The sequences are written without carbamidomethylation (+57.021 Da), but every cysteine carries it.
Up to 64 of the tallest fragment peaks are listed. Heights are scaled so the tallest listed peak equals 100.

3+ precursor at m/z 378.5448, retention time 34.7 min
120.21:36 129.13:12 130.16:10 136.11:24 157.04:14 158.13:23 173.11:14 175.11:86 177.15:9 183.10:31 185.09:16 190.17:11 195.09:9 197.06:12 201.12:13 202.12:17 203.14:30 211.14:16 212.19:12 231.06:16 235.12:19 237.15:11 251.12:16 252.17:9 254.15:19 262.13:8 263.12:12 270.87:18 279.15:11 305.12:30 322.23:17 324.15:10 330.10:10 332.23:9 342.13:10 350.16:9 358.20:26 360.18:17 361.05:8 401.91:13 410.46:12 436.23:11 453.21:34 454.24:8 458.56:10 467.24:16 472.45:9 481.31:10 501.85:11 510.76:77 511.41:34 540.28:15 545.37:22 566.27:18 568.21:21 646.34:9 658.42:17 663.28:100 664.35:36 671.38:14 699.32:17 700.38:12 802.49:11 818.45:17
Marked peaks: 175.11 y1, 322.23 y2, 453.21 y3, 566.27 y4, 663.28 y5, 410.46 y6++, 467.24 y7++, 510.76 y8++, 201.12 b2, 568.21 b5, 157.04 y1-H2O, 305.12 y2-NH3, 183.10 b2-H2O, 173.11 a2, 332.23 y5++ or b6-H2O++, 120.21 Imm-F, 454.24 y3 iso1, 664.35 y5 iso1
Peptide call: LSNRPIMFR
How sure: high
Formula: C50H84N16O12S; Explained intensity: 46%; Cleavages seen: 8 of 8; Taxon: Homo sapiens; Measured neutral mass: 1132.613 Da

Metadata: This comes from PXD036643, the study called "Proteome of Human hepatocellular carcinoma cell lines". Sample from Homo sapiens. Proteomic profiling of nine commonly used hepatocellular carcinoma cell lines, with each cell line's digest fractionated by high-pH reversed-phase chromatography into six fractions and analysed by data-dependent LC-MS/MS. The aim is a proteome overview of the cell lines and a spectral library for DIA quantification. The runs here are the six fractions of one replicate of the HCCLM3 cell line. Cells lysed in T-PER with sonication, FASP trypsin digestion, high-pH reversed-phase tip fractionation into six fractions; nanoLC C18 80-min gradient on Orbitrap Fusion Lumos, DDA with HCD and ion-trap MS2. Recorded for this sample: run type: fraction series; strain: HCCLM3; material: cultured cells; health: hepatocellular carcinoma; medium: DMEM with 10% fetal bovine serum; extract: whole-cell lysate tryptic peptides, high-pH reversed-phase fractionated; fraction: 1. Protease: trypsin. Frag. method: HCD. Fragment tolerance: 0.5 m/z.